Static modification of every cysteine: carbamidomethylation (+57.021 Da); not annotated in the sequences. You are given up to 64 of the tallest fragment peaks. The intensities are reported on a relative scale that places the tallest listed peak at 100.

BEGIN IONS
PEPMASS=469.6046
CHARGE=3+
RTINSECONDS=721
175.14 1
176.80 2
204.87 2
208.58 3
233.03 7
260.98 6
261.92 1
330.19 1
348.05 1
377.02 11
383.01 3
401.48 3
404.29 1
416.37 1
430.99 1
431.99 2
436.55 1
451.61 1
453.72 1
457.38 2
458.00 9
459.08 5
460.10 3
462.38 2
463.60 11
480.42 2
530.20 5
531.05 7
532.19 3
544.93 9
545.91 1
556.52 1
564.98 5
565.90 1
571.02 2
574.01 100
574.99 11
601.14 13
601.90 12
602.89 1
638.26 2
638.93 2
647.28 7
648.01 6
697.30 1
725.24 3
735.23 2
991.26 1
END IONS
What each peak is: y(3)++ 208.58, y(9)++ 530.20, y(10)++ 574.01, y(10)+++ 383.01, y(11)++ 647.28, y(11)+++ 431.99, b(2) 260.98, y(10)-H2O++ 564.98, a(2) 233.03, y(10)-H2O+++ or a(4) 377.02, p-H2O+++ 463.60
Top candidate: LFSGTKIEDLKR, 99%
Mods: none | Theoretical neutral mass: 1405.7929 Da | Precursor mass error: -0.7 ppm | Matched intensity: 57% | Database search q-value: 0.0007 | Neutral mass: 1405.792 Da | Residues whose order the peaks leave open: G4-D9, L10-R12

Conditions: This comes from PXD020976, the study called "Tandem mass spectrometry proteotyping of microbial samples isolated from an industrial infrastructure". Cell pellets lysed in LDS buffer with bead-beating, short SDS-PAGE migration, in-gel trypsin digestion, nanoLC C18 gradient, LTQ-Orbitrap XL MS/MS. Protein cleavage by trypsin. Fragment tolerance: 0.5 m/z.